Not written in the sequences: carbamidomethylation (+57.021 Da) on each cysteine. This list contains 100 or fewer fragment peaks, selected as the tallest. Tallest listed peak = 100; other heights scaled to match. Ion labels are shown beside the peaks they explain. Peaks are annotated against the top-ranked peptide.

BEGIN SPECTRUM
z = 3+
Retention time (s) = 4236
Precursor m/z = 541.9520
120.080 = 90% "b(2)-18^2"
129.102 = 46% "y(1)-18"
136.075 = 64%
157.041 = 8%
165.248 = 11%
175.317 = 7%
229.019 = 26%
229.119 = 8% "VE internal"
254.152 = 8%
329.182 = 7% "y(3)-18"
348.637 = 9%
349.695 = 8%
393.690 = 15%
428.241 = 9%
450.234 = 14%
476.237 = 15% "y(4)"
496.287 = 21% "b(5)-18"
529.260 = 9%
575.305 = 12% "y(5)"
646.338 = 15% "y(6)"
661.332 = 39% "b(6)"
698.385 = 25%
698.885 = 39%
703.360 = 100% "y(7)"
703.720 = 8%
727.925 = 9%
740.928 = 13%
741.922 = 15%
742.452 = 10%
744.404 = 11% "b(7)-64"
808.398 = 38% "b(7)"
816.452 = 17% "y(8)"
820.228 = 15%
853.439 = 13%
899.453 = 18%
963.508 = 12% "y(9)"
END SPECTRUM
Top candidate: KQAVSM[Oxidation]FLGAVEEAK
Confidence in the match: 0.90
Precursor mass error: +0.2 ppm; Intensity explained: 55%; Bonds covered: 6 of 14; From protein: Alpha-aminoadipic semialdehyde dehydrogenase (ALDH7A1, P49419); Protein positions: 375-389; Species: Homo sapiens; Measured neutral mass: 1622.834 Da; Residues whose order the peaks leave open: K1-M6, E12-K15

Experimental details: This one is from Homo sapiens. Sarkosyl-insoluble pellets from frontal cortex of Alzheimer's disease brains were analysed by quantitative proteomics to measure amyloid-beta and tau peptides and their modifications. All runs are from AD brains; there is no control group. The sample: material: frontal cortex; clinical group: Alzheimer's disease. The proteins underwent Lys-N digestion. Spectra from Orbitrap Eclipse, fragmentation method HCD.